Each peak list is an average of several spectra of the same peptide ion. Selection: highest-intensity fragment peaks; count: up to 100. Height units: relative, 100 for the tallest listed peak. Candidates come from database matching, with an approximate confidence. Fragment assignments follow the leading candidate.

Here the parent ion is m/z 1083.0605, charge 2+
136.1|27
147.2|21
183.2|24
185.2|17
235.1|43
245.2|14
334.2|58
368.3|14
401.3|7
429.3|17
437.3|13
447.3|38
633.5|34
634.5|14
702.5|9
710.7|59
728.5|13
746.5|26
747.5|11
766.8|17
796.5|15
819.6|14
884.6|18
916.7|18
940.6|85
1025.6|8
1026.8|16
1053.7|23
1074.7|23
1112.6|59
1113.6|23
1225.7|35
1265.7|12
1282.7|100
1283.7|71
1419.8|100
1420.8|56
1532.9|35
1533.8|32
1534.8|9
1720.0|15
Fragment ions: 235.1: b2, 334.2: b3, 368.3: y3-17, 429.3: b4-18, 447.3: b4, 633.5: b5, 634.5: b5+i, 710.7: y14(2+), 728.5: b6-18, 746.5: b6, 747.5: b6+i, 796.5: y7, 916.7: y17(2+), 940.6: y9 or b8, 1025.6: a9, 1053.7: b9, 1112.6: y11, 1113.6: y11+i, 1225.7: y12, 1265.7: y13-17, 1282.7: y13, 1283.7: y13+i, 1419.8: y14, 1420.8: y14+i, 1532.9: y15, 1533.8: y15+i
Likeliest peptide: SFVLWLHGLGDSGPANEPIR (99%)
Mods: none | Elemental formula: C99H149N27O28 | Theoretical neutral mass: 2164.1065 Da | Share of listed intensity explained: 80% | Stretches of unproven order: S1-F2, G10-G13, P14-R20

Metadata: Organism: Zea mays. Method used for fragmentation: HCD. Fragment m/z values are accurate only to about 0.5.